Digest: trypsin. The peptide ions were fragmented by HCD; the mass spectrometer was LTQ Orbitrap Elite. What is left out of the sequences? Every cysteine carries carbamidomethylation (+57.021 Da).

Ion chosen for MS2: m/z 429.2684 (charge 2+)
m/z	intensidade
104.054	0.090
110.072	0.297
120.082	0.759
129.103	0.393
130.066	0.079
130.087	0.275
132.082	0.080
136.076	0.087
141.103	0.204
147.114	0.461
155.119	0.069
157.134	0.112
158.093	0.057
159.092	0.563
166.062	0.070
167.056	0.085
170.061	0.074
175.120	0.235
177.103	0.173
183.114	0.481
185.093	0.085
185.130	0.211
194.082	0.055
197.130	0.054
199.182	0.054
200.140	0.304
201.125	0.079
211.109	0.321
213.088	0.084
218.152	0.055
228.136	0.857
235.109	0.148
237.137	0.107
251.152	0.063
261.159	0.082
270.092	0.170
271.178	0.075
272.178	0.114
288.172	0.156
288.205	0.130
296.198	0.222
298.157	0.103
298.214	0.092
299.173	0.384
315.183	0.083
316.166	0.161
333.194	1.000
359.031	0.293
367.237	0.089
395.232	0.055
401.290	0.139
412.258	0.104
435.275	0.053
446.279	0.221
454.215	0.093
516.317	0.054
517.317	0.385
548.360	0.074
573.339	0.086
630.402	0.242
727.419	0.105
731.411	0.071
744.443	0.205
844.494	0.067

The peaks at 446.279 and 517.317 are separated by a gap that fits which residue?
The distance between the peaks is 71.038, which fits the residue mass of alanine (A), 71.037.

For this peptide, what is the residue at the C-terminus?
K, that is, lysine.

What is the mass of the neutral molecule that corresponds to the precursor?
856.522 Da = 2 × (m/z − 1.00728).

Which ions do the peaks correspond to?
y1: 147.114
y2: 333.194
y3: 446.279
y4: 517.317
y5: 630.402
y6: 744.443
b2: 228.136
b4: 412.258
y1-H2O: 129.103
y1-NH3: 130.087
y2-H2O: 315.183
y2-NH3: 316.166
y6-NH3: 727.419
b2-NH3: 211.109
b4-NH3: 395.232
a2: 200.140
IA-CO internal: 157.134
IA internal: 185.130
IAI internal: 298.214
NIA internal: 299.173
Imm-W: 159.092

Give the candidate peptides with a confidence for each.
LNIAIWK
Probability correct: 99%
Likely interfering peptide: GFVHLSAGDLLR (3+, m/z 428.91): y1 175.120, y2 288.205, y3 401.290, y4 516.317, y5 573.339, y7 731.411, y8 844.494